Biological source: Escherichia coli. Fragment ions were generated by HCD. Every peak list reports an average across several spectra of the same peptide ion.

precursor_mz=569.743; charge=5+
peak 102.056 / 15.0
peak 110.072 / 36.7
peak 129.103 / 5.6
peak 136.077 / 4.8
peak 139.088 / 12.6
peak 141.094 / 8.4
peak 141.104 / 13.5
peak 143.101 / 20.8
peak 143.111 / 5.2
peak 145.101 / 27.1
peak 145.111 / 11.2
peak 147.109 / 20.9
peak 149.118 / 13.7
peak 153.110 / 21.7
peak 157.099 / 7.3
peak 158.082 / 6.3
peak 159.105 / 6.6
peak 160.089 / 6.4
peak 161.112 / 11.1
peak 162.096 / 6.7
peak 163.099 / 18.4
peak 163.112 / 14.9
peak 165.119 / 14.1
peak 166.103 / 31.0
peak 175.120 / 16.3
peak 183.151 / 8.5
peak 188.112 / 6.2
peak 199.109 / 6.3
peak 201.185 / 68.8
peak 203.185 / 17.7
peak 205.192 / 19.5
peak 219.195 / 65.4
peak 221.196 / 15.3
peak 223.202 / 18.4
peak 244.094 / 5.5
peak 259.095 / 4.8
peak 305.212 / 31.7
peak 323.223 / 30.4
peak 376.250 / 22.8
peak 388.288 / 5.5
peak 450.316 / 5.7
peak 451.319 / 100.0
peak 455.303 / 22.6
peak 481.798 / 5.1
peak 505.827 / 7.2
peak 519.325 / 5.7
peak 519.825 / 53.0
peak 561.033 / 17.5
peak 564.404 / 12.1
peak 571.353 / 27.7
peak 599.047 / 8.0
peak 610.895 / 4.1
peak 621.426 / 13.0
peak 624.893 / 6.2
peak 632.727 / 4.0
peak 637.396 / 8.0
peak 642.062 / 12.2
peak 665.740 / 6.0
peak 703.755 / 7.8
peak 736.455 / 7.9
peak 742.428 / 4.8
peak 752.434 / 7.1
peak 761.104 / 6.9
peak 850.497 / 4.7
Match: [iTRAQ8plex]-ATK[iTRAQ8plex]EPIK[iTRAQ8plex]NEANN[Deamidated]GLK[iTRAQ8plex]
How sure: probable, 95%
Modified residues: an iTRAQ 8-plex tag on the N-terminus, an iTRAQ 8-plex tag on K3, an iTRAQ 8-plex tag on K7, deamidation on N12 and an iTRAQ 8-plex tag on K15 | Formula: C97[13C]28H214N32[15N]4O37 | Calculated mass: 2843.6791 Da | Intensity explained: 33% | Bonds covered: 12 of 14 | Source protein: Peptidyl-prolyl cis-trans isomerase B (ppiB, P23869) | Protein positions: 63-77 | Taxon: Escherichia coli | Residues the ladder does not order: T2-K3, P5-I6
Peak assignments:
peak 102.056 / 15.0 "Imm-E"
peak 110.072 / 36.7 "n/a"
peak 129.103 / 5.6 "n/a"
peak 136.077 / 4.8 "n/a"
peak 139.088 / 12.6 "n/a"
peak 141.094 / 8.4 "n/a"
peak 141.104 / 13.5 "n/a"
peak 143.101 / 20.8 "n/a"
peak 143.111 / 5.2 "n/a"
peak 145.101 / 27.1 "n/a"
peak 145.111 / 11.2 "n/a"
peak 147.109 / 20.9 "n/a"
peak 149.118 / 13.7 "n/a"
peak 153.110 / 21.7 "n/a"
peak 157.099 / 7.3 "n/a"
peak 158.082 / 6.3 "n/a"
peak 159.105 / 6.6 "n/a"
peak 160.089 / 6.4 "n/a"
peak 161.112 / 11.1 "n/a"
peak 162.096 / 6.7 "n/a"
peak 163.099 / 18.4 "n/a"
peak 163.112 / 14.9 "n/a"
peak 165.119 / 14.1 "n/a"
peak 166.103 / 31.0 "n/a"
peak 175.120 / 16.3 "n/a"
peak 183.151 / 8.5 "n/a"
peak 188.112 / 6.2 "n/a"
peak 199.109 / 6.3 "n/a"
peak 201.185 / 68.8 "n/a"
peak 203.185 / 17.7 "n/a"
peak 205.192 / 19.5 "n/a"
peak 219.195 / 65.4 "n/a"
peak 221.196 / 15.3 "n/a"
peak 223.202 / 18.4 "n/a"
peak 244.094 / 5.5 "n/a"
peak 259.095 / 4.8 "n/a"
peak 305.212 / 31.7 "whole tag"
peak 323.223 / 30.4 "n/a"
peak 376.250 / 22.8 "b1+"
peak 388.288 / 5.5 "n/a"
peak 450.316 / 5.7 "n/a"
peak 451.319 / 100.0 "y1+"
peak 455.303 / 22.6 "b3++"
peak 481.798 / 5.1 "n/a"
peak 505.827 / 7.2 "n/a"
peak 519.325 / 5.7 "n/a"
peak 519.825 / 53.0 "b4++"
peak 561.033 / 17.5 "b7+++"
peak 564.404 / 12.1 "y2+"
peak 571.353 / 27.7 "n/a"
peak 599.047 / 8.0 "b8+++"
peak 610.895 / 4.1 "n/a"
peak 621.426 / 13.0 "y3+"
peak 624.893 / 6.2 "b6++"
peak 632.727 / 4.0 "n/a"
peak 637.396 / 8.0 "n/a"
peak 642.062 / 12.2 "b9+++"
peak 665.740 / 6.0 "b10+++"
peak 703.755 / 7.8 "b11+++"
peak 736.455 / 7.9 "y4+"
peak 742.428 / 4.8 "n/a"
peak 752.434 / 7.1 "n/a"
peak 761.104 / 6.9 "b13+++"
peak 850.497 / 4.7 "y5+"